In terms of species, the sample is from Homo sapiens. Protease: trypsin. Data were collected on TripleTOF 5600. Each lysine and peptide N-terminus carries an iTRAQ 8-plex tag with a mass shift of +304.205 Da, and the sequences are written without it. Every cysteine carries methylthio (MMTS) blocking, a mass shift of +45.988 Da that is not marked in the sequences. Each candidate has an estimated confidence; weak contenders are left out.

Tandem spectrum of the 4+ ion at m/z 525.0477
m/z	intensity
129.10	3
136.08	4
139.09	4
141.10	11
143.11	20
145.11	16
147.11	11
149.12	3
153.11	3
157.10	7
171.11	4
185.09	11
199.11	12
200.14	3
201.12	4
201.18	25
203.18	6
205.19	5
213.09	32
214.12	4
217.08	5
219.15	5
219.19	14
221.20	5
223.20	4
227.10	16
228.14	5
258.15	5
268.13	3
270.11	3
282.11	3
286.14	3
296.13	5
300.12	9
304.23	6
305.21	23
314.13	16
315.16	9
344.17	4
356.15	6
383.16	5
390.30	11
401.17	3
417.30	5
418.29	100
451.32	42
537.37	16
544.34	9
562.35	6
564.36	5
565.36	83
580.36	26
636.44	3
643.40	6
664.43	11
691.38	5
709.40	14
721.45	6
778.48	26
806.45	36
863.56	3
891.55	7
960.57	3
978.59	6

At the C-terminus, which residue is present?
Lysine, i.e. K.

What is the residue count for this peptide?
The peptide has 14 residues.

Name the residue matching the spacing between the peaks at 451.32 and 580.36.
The step is 129.04; glutamate (E) has residue mass 129.04 and matches it.

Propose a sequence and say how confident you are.
IFVGGLSPDTPEEK
Reliability: secure

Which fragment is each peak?
y1+ = 451.32, y2+ = 580.36, y3+ = 709.40, y4+ = 806.45, b1+ = 418.29, b2+ = 565.36, b3+ = 664.43, b4+ = 721.45, b5+ = 778.48, b6+ = 891.55, b7+ = 978.59, y2-H2O+ = 562.35, y3-H2O+ = 691.38, b7-H2O+ = 960.57, a1+ = 390.30, a2+ = 537.37, a3+ = 636.44, a6+ = 863.56, int GL = 171.11, int SP = 185.09, int TP = 199.11, int LS = 201.12, int PD = 213.09, int VGG = 214.12, int PE = 227.10, int GGL = 228.14, int GLS = 258.15, int PDT = 314.13, intact tag = 305.21

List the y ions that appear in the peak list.
y1, y2, y3 and y4.

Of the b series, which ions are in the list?
b1, b2, b3, b4, b5, b6 and b7.

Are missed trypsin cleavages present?
No site was missed.

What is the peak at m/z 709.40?
It is y3+ at m/z 709.40: the last 3 residues (EEK), charge 1+.